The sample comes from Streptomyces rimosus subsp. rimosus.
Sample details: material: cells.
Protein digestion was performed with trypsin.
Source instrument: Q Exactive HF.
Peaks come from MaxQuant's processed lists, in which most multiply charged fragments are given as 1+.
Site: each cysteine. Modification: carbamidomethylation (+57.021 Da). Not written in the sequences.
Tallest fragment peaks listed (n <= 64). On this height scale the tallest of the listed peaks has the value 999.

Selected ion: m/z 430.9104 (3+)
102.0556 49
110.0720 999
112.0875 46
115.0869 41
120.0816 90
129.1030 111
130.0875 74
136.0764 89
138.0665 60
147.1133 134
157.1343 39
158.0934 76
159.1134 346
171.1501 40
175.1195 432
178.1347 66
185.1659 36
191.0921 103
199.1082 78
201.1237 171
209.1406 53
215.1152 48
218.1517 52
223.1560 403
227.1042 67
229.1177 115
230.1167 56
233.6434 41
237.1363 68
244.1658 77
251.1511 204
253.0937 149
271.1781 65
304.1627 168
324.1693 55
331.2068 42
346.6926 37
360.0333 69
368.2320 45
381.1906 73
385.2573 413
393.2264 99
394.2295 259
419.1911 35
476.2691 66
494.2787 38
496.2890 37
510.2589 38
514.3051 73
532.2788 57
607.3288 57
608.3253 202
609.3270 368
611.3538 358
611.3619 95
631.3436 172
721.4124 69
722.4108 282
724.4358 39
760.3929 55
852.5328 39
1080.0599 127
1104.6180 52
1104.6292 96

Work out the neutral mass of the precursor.
Evaluating 3 × (m/z − 1.00728) gives 1289.709 Da.

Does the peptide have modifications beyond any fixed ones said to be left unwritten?
None to report.

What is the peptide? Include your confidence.
SVHDKLPEPLR (secure, 99%)

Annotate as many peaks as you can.
110.0720  H immonium
175.1195  y1
385.2573  y3
611.3538  y5
159.1134  a2
158.0934  y1-17
381.1906  int(HDK)
514.3051  y4
271.1781  y2-17
324.1693  b3
1104.6180  y9
102.0556  E immonium
112.0875  R-17 immonium
368.2320  y3-17
852.5328  y7
724.4358  y6
496.2890  y4-18

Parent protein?
Peptide chain release factor 1 (SRIMR7_36285, A0ABY3ZBE1), residues 210 to 220.

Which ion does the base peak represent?
m/z 110.0720 corresponds to H immonium, i.e. the immonium ion of histidine.

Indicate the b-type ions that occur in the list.
b3.

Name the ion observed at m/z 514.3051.
Ion: y4. m/z: 514.3051. Corresponds to the last 4 residues (EPLR), charge 1+.